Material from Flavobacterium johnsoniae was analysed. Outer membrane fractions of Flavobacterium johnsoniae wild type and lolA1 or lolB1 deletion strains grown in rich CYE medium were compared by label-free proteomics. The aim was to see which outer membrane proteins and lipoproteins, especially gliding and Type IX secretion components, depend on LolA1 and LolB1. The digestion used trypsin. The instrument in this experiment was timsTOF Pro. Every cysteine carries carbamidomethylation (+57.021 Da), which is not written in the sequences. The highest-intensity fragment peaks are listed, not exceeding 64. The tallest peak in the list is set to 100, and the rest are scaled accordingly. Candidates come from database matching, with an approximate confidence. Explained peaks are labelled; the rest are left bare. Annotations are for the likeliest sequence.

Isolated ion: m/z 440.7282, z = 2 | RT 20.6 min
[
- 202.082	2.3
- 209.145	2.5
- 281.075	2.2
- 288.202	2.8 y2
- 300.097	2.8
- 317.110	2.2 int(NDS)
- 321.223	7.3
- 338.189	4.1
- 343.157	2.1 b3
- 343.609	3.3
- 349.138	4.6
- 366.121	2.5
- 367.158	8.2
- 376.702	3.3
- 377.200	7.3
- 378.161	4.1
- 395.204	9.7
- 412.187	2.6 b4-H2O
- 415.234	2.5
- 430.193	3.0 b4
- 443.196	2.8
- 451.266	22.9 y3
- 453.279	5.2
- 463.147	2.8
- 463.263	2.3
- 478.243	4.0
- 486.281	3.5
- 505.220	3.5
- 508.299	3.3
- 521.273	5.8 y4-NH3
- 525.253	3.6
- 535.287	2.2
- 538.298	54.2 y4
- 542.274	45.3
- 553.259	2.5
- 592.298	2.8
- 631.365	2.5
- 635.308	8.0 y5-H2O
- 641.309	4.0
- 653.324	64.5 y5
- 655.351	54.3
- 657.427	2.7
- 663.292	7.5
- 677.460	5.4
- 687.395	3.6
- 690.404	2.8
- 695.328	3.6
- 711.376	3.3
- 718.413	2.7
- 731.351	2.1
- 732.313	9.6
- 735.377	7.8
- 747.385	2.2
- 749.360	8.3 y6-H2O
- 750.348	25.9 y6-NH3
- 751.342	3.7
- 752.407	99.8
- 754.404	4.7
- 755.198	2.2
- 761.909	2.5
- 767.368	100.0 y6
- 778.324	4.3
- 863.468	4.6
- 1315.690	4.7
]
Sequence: LNDSYLR
Match probability: 0.99
Could also be: none
Chemical formula: C38H61N11O13
Theoretical neutral mass: 879.4450 Da
Intensity explained: 44%
Backbone bonds with an ion: 5 of 6
Observed mass: 879.442 Da
Order not fixed by the main ion series: L6-R7
Looks chimeric with: KPIFGYR, charge 2, m/z 440.76; its peaks: 395.204 is y3; 542.274 is y4; 655.351 is y5; 752.407 is y6